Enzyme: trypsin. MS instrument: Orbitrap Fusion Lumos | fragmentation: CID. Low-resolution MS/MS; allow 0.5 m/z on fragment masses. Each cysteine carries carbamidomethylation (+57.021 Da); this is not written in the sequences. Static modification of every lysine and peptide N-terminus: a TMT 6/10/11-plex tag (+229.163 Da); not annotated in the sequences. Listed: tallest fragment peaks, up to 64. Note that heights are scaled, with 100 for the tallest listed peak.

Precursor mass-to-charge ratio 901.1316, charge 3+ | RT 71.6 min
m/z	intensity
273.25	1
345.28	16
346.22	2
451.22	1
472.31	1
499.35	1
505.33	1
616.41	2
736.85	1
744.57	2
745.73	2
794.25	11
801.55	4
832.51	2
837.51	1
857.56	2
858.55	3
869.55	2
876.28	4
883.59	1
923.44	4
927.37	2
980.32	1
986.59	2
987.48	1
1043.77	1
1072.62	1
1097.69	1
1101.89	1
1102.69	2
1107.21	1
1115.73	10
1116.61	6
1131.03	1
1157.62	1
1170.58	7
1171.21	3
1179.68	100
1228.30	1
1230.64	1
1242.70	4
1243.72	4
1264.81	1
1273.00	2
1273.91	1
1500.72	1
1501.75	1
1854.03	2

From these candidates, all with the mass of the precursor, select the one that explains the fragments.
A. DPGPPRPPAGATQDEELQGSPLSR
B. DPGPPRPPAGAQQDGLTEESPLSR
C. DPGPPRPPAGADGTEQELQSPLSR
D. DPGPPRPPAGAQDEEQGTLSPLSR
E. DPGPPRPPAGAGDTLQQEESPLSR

A. The counts of b and y ions that match are 19 for A, 11 for B, 11 for C, 11 for D and 11 for E.

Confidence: almost certain
Fragment ions:
ion	m/z
y6	616.41
y8 +LQ	857.56
y9 +E	986.59
y18²⁺	927.37
b1 +D	345.28
b3 +PG	499.35
b11	1242.70
b15²⁺	858.55
b16²⁺ +E	923.44
b14²⁺ or y15²⁺	794.25
b20²⁺ or y10	1115.73
y9 iso1	987.48